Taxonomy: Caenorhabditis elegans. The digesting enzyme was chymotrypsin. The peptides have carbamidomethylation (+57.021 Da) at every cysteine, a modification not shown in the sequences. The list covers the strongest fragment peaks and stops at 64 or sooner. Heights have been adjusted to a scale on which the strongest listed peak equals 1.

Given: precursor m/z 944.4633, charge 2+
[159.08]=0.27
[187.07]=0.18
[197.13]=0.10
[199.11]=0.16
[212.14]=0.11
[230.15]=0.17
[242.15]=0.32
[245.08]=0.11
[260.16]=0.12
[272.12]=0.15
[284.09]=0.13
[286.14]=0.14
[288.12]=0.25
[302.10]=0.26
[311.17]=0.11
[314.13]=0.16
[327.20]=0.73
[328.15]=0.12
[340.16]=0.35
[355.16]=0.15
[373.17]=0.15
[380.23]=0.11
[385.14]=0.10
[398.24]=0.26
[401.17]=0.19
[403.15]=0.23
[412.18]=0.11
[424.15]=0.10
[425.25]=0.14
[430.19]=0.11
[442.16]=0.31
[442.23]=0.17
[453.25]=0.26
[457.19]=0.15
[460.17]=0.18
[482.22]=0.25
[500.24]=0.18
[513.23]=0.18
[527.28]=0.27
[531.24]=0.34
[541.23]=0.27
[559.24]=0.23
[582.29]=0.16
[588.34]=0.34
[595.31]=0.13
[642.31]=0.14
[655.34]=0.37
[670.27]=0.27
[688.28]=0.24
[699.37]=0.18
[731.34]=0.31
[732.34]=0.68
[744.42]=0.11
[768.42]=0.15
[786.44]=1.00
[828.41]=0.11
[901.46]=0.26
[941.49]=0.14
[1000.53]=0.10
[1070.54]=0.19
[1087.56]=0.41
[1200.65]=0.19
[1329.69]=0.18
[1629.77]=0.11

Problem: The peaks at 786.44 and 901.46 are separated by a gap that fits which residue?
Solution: The interval measures 115.02 and matches aspartate (D), residue mass 115.03.

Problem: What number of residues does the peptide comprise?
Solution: 18 residues in total.

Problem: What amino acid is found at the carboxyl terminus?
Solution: L/I, that is, leucine or isoleucine.

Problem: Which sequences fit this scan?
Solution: TGEDGVEISVDPTKAEQL
Match probability: 0.99

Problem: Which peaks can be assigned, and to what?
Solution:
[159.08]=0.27 b2
[187.07]=0.18 ?
[197.13]=0.10 ?
[199.11]=0.16 ?
[212.14]=0.11 ?
[230.15]=0.17 ?
[242.15]=0.32 y2-H2O
[245.08]=0.11 ?
[260.16]=0.12 y2
[272.12]=0.15 int. DGV
[284.09]=0.13 int. GED-H2O
[286.14]=0.14 int. GVE
[288.12]=0.25 b3
[302.10]=0.26 int. GED
[311.17]=0.11 ?
[314.13]=0.16 int. DPT
[327.20]=0.73 int. PTK
[328.15]=0.12 ?
[340.16]=0.35 ?
[355.16]=0.15 ?
[373.17]=0.15 ?
[380.23]=0.11 ?
[385.14]=0.10 b4-H2O
[398.24]=0.26 int. PTKA
[401.17]=0.19 int. EDGV
[403.15]=0.23 b4
[412.18]=0.11 ?
[424.15]=0.10 ?
[425.25]=0.14 ?
[430.19]=0.11 ?
[442.16]=0.31 b5-H2O
[442.23]=0.17 y4-H2O
[453.25]=0.26 ?
[457.19]=0.15 ?
[460.17]=0.18 b5
[482.22]=0.25 ?
[500.24]=0.18 ?
[513.23]=0.18 ?
[527.28]=0.27 int. PTKAE
[531.24]=0.34 a6
[541.23]=0.27 b6-H2O
[559.24]=0.23 b6
[582.29]=0.16 ?
[588.34]=0.34 y5
[595.31]=0.13 ?
[642.31]=0.14 ?
[655.34]=0.37 int. PTKAEQ
[670.27]=0.27 b7-H2O
[688.28]=0.24 b7
[699.37]=0.18 ?
[731.34]=0.31 ?
[732.34]=0.68 ?
[744.42]=0.11 ?
[768.42]=0.15 y7-H2O
[786.44]=1.00 y7
[828.41]=0.11 ?
[901.46]=0.26 y8
[941.49]=0.14 ?
[1000.53]=0.10 y9
[1070.54]=0.19 y10-NH3
[1087.56]=0.41 y10
[1200.65]=0.19 y11
[1329.69]=0.18 y12
[1629.77]=0.11 ?